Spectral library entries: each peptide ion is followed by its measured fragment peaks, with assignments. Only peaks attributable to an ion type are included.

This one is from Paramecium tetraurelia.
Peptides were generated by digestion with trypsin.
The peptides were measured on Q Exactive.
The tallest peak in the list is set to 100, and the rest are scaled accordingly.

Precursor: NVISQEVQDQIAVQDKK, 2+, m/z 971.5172
129.103 28 y1-H2O+
186.124 69 a2+
214.119 100 b2+
216.096 8 internal-SQ
275.210 7 y2+
327.202 46 b3+
345.140 9 internal-SQE
390.234 11 y3+
414.233 6 b4+
518.293 25 y4+
617.357 23 y5+
688.393 35 y6+
808.422 12 y14++
864.960 16 y15++
929.552 13 y8+
1044.566 20 y9+
1155.598 23 y10-NH3+
1172.613 29 y10+
1271.681 42 y11+
1615.807 41 y14+
Confidence in the match: 99%

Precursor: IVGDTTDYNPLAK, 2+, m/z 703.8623
129.103 33 y1-H2O+
136.076 35 Y immonium
147.113 19 y1+
183.150 3 internal-PL-CO
185.165 100 a2+
200.139 6 y2-H2O+
211.145 5 internal-PL
213.157 28 b2+
217.083 2 internal-DT
218.150 12 y2+
270.183 2 b3+
272.123 6 internal-VGD
274.103 6 internal-GDT
282.181 5 internal-PLA
325.188 2 internal-NPL
385.207 3 b4+
428.287 49 y4+
542.334 11 y5+
820.421 19 y7+
921.464 20 y8+
1022.512 19 y9+
1137.526 6 y10+
1176.536 5 y11-H2O+
1194.563 82 y11+
1293.607 7 y12+
Confidence in the match: 99%

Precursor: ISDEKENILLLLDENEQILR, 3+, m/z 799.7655
175.120 27 y1+
199.179 18 internal-IL-CO
227.175 12 internal-IL
288.204 14 y2+
332.108 3 internal-SDE
342.203 5 internal-LLD
401.289 7 y3+
451.232 9 y7++
465.232 10 b8++
521.774 24 b9++
529.345 18 y4+
578.318 4 b10++
658.381 7 y5+
772.430 22 y6+
816.370 14 b7+
884.443 7 y7-NH3+
901.466 47 y7+
929.459 55 b8+
998.481 7 y8-H2O+
1016.501 100 y8+
1025.522 5 b9-NH3+
1042.542 60 b9+
1129.583 60 y9+
1155.626 39 b10+
1242.655 27 y10+
1268.717 5 b11+
1355.747 11 y11+
Confidence in the match: 99%